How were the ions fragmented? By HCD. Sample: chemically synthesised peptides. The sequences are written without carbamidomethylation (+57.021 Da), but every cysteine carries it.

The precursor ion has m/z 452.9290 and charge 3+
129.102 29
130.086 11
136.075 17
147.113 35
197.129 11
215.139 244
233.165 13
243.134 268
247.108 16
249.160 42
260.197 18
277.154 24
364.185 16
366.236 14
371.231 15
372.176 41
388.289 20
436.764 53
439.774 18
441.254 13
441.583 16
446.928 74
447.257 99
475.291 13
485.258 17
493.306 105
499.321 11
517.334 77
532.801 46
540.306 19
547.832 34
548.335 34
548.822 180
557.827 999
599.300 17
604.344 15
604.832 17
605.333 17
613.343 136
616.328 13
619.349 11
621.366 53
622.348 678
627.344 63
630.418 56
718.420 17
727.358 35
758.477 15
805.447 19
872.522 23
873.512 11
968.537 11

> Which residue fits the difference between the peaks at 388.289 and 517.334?
The observed gap, 129.045, agrees with the residue mass of glutamate (E), 129.043.

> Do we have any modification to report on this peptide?
No modification to report.

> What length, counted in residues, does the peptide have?
The peptide is 11 residues long.

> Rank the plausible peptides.
LEELNQLEKLK - almost certain

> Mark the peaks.
y1 (147.113); y2 (260.197); y3 (388.289); y4 (517.334); y5 (630.418); y6 (758.477); y7 (872.522); y7²⁺ (436.764); y8²⁺ (493.306); y9²⁺ (557.827); y10²⁺ (622.348); b2 (243.134); b3 (372.176); b4 (485.258); b5 (599.300); b6 (727.358); y1-H2O (129.102); y1-NH3 (130.086); y4-H2O (499.321); y6-NH3²⁺ (371.231); y9-H2O²⁺ (548.822); y10-H2O²⁺ (613.343); a2 (215.139); prec-H2O³⁺ (446.928); prec-NH3³⁺ (447.257)

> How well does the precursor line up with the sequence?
-0.6 ppm, based on a calculated m/z of 452.9293.

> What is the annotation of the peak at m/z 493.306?
The peak at m/z 493.306 is the ion y8²⁺, which here means the last 8 residues (LNQLEKLK), charge 2+.